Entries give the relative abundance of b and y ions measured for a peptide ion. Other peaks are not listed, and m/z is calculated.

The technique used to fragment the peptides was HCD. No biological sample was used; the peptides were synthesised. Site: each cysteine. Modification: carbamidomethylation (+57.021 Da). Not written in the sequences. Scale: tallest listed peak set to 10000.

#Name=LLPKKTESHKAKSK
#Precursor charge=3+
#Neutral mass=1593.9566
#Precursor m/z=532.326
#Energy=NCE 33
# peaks
(147.113,551) [y1]
(227.175,1240) [b2]
(234.145,508) [y2]
(281.190,135) [y5^2+]
(349.719,238) [y6^2+]
(362.240,224) [y3]
(393.235,701) [y7^2+]
(433.277,550) [y4]
(508.280,442) [y9^2+]
(561.372,387) [y5]
(572.328,1832) [y10^2+]
(636.375,1399) [y11^2+]
(684.902,10000) [y12^2+]
(698.431,203) [y6]
(914.505,150) [y8]
(1015.553,605) [y9]
(1143.648,388) [y10]
$$$$

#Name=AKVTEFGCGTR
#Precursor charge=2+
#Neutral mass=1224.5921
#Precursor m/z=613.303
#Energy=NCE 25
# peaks
(175.119,651) [y1]
(200.139,6479) [b2]
(299.208,3313) [b3]
(333.188,172) [y3]
(400.255,977) [b4]
(493.219,433) [y4]
(513.737,285) [y9^2+]
(529.298,1038) [b5]
(550.240,2443) [y5]
(577.785,1816) [y10^2+]
(676.366,941) [b6]
(697.309,3845) [y6]
(826.351,2998) [y7]
(927.399,9893) [y8]
(1026.467,10000) [y9]
(1051.488,186) [b10]
$$$$

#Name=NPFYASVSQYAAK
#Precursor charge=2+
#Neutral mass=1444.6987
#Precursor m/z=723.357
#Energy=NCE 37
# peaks
(147.113,3308) [y1]
(212.103,6665) [b2]
(218.150,4539) [y2]
(289.187,4966) [y3]
(334.174,224) [y6^2+]
(359.171,10000) [b3]
(452.250,6821) [y4]
(522.235,906) [b4]
(580.309,1641) [y5]
(593.272,640) [b5]
(667.341,8125) [y6]
(680.304,410) [b6]
(766.409,2681) [y7]
(779.372,200) [b7]
(853.441,6646) [y8]
(924.479,8330) [y9]
(994.463,229) [b9]
(1087.542,5415) [y10]
(1234.610,1281) [y11]
$$$$

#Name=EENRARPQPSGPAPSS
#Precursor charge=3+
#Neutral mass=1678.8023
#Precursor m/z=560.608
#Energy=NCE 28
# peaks
(106.050,204) [y1]
(193.082,123) [y2]
(290.135,2903) [y3]
(361.172,24) [y4]
(378.691,5) [b6^2+]
(458.225,21) [y5]
(491.247,25) [b8^2+]
(515.246,7) [y6]
(529.237,12) [b4]
(583.289,46) [b10^2+]
(611.800,765) [b11^2+]
(660.326,125) [b12^2+]
(695.845,10000) [b13^2+]
(699.331,4) [y8]
(744.371,7) [b14^2+]
(756.375,12) [b6]
(787.887,429) [b15^2+]
$$$$

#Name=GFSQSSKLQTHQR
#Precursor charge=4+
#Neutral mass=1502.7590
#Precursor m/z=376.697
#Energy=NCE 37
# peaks
(175.119,4653) [y1]
(181.100,117) [y4^3+]
(205.097,961) [b2]
(220.622,1486) [y3^2+]
(271.146,423) [y4^2+]
(303.178,5020) [y2]
(304.179,413) [y7^3+]
(333.189,325) [y8^3+]
(335.175,196) [y5^2+]
(362.200,176) [y9^3+]
(391.717,644) [y6^2+]
(440.236,5693) [y3]
(455.764,1683) [y7^2+]
(499.281,1241) [y8^2+]
(507.220,136) [b5]
(541.284,8540) [y4]
(542.797,1517) [y9^2+]
(669.343,9492) [y5]
(782.427,10000) [y6]
(910.522,991) [y7]
(997.554,378) [y8]
$$$$

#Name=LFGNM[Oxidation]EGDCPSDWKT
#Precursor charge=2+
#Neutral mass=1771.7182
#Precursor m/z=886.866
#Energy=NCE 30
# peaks
(120.066,446) [y1]
(248.160,9053) [y2]
(261.160,5391) [b2]
(318.181,1813) [b3]
(432.224,1937) [b4]
(434.240,6460) [y3]
(549.267,1833) [y4]
(579.260,1672) [b5]
(636.299,1482) [y5]
(671.258,555) [y11^2+]
(708.302,753) [b6]
(733.352,10000) [y6]
(756.790,781) [y13^2+]
(830.324,2114) [y14^2+]
(880.351,1683) [b8]
(893.382,5366) [y7]
(1008.409,1608) [y8]
(1040.381,784) [b9]
(1065.431,6333) [y9]
(1194.473,3669) [y10]
(1339.493,1562) [b12]
(1341.509,1655) [y11]
(1455.552,687) [y12]
(1512.573,3076) [y13]
$$$$